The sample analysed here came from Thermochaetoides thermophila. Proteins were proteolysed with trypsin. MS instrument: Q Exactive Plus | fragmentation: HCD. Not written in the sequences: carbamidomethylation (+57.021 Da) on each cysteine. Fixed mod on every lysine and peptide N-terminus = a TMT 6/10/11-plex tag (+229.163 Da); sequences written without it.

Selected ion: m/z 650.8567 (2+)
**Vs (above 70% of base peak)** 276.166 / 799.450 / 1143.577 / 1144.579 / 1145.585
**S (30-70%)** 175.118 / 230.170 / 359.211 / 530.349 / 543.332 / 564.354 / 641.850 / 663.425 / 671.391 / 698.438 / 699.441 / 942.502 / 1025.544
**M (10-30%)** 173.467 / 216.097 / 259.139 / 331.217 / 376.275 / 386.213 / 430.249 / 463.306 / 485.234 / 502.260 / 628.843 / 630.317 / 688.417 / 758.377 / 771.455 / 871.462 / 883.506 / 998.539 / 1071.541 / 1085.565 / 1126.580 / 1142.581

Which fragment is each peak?
175.12 y1
230.17 cleaved tag
259.14 y2-NH3
276.17 y2
331.22 a1
359.21 b1
430.25 b2
485.23 y4-NH3
502.26 y4
543.33 b3
630.32 y5
641.85 p-H2O²⁺
671.39 b4
758.38 y6
771.46 a5
799.45 b5
871.46 y7
942.50 y8
1025.54 b7

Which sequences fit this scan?
1. EALQQPETR, probability 99%

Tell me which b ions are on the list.
b1, b2, b3, b4, b5 and b7.

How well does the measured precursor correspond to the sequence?
The error is +0.2 ppm, given a calculated m/z of 650.8566.

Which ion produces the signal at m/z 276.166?
m/z 276.166 represents y2, namely the last 2 residues (TR), charge 1+.